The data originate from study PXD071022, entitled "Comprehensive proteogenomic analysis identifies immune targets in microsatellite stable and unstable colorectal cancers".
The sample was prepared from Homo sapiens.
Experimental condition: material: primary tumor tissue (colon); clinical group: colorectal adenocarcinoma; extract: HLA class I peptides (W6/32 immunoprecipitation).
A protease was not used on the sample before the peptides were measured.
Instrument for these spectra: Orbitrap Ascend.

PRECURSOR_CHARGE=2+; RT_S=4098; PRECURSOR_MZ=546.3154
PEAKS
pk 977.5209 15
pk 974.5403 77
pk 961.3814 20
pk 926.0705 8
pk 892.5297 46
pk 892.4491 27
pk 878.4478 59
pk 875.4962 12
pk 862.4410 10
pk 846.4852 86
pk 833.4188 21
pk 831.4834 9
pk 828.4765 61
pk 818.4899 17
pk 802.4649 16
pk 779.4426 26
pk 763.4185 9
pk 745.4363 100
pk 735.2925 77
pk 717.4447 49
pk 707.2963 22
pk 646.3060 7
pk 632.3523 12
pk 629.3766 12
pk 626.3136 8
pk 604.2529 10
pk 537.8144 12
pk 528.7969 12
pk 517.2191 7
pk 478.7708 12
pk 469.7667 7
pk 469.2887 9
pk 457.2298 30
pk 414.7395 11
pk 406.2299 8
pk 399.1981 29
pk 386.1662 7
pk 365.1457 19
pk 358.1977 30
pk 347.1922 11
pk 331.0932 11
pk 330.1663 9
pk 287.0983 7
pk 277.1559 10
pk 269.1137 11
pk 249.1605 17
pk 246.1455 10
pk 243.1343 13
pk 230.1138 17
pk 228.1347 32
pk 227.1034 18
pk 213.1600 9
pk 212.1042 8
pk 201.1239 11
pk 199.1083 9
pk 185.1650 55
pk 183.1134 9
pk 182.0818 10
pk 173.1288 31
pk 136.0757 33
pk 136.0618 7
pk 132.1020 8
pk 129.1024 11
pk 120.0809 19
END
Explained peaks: 246.1455 y2+, 347.1922 y3+, 779.4426 y6+, 892.5297 y7+, 469.2887 b4+, 632.3523 b5+, 745.4363 b6+, 846.4852 b7+, 974.5403 b8+, 228.1347 y2-H2O+, 330.1663 y3-NH3+, 875.4962 y7-NH3+, 828.4765 b7-H2O+, 414.7395 b7-H2O++, 478.7708 b8-H2O++, 717.4447 a6+, 818.4899 a7+, 136.0757 Y immonium
Top hit: AQIRYLTQV (0.99)
Modified residues: none
Formula: C49H82N14O14
Calculated monoisotopic mass: 1090.6135 Da
Precursor error: +2.5 ppm
Backbone bonds with an ion: 7 of 8
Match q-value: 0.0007
Protein: Mediator of RNA polymerase II transcription subunit 11 (MED11, Q9P086)
Position in protein: 65-73
Taxon: Homo sapiens
Observed mass: 1090.616 Da
Residues the ladder does not order: A1-Q2